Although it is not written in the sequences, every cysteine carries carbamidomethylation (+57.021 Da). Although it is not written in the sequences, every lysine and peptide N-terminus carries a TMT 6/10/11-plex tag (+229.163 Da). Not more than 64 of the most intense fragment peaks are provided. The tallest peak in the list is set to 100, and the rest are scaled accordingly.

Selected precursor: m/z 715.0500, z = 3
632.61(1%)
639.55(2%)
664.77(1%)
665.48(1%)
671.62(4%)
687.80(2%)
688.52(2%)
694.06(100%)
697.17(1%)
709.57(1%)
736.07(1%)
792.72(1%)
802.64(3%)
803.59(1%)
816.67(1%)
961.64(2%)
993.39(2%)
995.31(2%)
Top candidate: NLTEEM[Oxidation]AGLDEIIAK with a sodium ion in place of a proton (+21.982 Da) (unlocalised) - 30% or another sequence or form - 70%
Precursor neutral mass: 2142.128 Da
What each peak is:
632.61(1%) <?>
639.55(2%) <?>
664.77(1%) <?>
665.48(1%) <?>
671.62(4%) <b10 2+>
687.80(2%) <b4>
688.52(2%) <?>
694.06(100%) <?>
697.17(1%) <?>
709.57(1%) <?>
736.07(1%) <?>
792.72(1%) <?>
802.64(3%) <y5>
803.59(1%) <y5 isotope>
816.67(1%) <?>
961.64(2%) <?>
993.39(2%) <?>
995.31(2%) <?>

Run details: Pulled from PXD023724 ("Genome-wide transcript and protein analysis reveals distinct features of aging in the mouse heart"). Species of origin: Mus musculus. Proteins were cut into peptides with trypsin. Instrument: Orbitrap Fusion, CID. Expect fragment mass errors of up to 0.5 m/z.